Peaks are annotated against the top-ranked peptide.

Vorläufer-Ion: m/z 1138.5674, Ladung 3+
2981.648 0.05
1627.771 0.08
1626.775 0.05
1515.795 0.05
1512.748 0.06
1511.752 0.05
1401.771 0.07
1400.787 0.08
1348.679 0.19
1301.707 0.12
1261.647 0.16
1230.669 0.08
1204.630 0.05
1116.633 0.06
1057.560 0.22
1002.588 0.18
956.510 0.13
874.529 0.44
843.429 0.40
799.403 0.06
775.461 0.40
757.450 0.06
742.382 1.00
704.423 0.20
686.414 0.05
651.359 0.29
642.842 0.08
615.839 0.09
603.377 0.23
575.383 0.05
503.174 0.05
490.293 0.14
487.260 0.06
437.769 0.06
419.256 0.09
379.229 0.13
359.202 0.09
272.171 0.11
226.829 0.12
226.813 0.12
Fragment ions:
y2 +PR 272.171
y3 +S 359.202
y4 +Q 487.260
y7 +PSA 742.382
y8 +T 843.429
y9 +L 956.510
y10 +T 1057.560
y11 +F 1204.630
y12 +G 1261.647
y13 +S 1348.679
y14 +Y 1511.752
y15 +D 1626.775
b1 +(tmtpro)-N 419.256
b2 +A 490.293
b3 +L 603.377
b4 +T 704.423
b5 +A 775.461
b6 +V 874.529
b7 +Q 1002.588
b8 +N 1116.633
b9 +N 1230.669
b10 +A 1301.707
b11 +V 1400.787
b12 +D 1515.795
b4-H2O 686.414
b5-H2O 757.450
a3 575.383
y14 isotope 1512.748
y15 isotope 1627.771
Best match: (tmtpro)-NALTAVQNNAVDSGQDYSGFTLTPSAQSPR
Confidence in the match: 99%
Next best: none found
Modified residues: a TMTpro tag on the N-terminus | Precursor mass error: -0.5 ppm | Intensity explained: 81% | Bond coverage: 24 of 29 | Precursor neutral mass: 3412.680 Da | Residues the ladder does not order: S13-Q15, P24-A26, P29-R30

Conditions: Proteins were subjected to digestion with trypsin. The instrument was Orbitrap Fusion Lumos.